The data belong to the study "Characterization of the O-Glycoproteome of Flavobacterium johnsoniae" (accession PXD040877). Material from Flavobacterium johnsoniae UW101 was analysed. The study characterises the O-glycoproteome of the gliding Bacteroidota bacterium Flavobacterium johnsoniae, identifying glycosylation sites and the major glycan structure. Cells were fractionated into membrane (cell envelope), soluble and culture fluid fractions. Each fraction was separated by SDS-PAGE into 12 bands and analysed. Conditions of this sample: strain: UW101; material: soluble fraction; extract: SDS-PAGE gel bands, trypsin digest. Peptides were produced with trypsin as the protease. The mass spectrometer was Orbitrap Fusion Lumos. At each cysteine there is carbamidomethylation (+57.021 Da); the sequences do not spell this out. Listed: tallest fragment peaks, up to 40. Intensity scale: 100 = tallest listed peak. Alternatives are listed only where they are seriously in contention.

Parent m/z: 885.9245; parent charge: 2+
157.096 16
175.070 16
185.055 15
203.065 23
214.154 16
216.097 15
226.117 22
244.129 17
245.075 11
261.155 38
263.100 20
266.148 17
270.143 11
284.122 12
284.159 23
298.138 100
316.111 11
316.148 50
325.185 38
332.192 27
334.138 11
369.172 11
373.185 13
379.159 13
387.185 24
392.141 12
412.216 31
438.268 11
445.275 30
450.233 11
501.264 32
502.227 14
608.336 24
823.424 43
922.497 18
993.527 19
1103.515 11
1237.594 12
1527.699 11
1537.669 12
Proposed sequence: DSLAFDEAVSQYLANK - almost certain
Chemical formula: C78H119N19O28 | Precursor mass error: -7.2 ppm | Explained intensity: 65% | Backbone bonds with an ion: 11 of 15 | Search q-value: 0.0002 | Precursor neutral mass: 1769.834 Da | Order not fixed by the main ion series: D1-S2, D6-E7, S10-Q11, N15-K16
Peak labels:
  175.070 a2
  185.055 b2-H2O
  203.065 b2
  216.097 internal SQ
  244.129 y2-NH3
  245.075 internal DE
  261.155 y2
  263.100 internal FD
  298.138 b3-H2O
  316.111 internal DEA
  316.148 b3
  332.192 y3
  334.138 internal AFD
  369.172 b4-H2O
  379.159 internal SQY
  387.185 b4
  392.141 internal FDE
  445.275 y4
  608.336 y5
  823.424 y7
  922.497 y8
  993.527 y9
  1237.594 y11